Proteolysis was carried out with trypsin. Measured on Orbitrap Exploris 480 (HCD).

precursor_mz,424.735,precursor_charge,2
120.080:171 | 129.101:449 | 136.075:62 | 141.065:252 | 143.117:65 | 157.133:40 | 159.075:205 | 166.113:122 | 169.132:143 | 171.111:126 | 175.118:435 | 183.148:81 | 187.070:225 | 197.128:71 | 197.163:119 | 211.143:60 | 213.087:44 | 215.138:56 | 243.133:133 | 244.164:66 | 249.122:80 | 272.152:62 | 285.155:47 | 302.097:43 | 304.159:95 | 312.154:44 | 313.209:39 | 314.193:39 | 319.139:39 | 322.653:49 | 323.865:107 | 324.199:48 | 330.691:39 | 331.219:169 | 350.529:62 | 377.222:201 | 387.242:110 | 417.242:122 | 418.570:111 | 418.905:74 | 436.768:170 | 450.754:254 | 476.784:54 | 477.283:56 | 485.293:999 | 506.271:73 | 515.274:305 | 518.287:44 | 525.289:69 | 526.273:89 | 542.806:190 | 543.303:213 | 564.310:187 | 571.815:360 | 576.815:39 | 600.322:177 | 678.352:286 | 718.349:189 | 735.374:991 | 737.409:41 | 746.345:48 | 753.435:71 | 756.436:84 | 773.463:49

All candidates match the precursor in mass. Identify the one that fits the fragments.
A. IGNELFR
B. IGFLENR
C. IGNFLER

The answer is C.

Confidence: 99%
Explained peaks: 120.080 [Imm-F], 143.117 [a(2)], 171.111 [b(2)], 175.118 [y(1)], 285.155 [b(3)], 304.159 [y(2)], 319.139 [internal GNF], 417.242 [y(3)], 564.310 [y(4)], 678.352 [y(5)], 718.349 [y(6)-NH3], 735.374 [y(6)]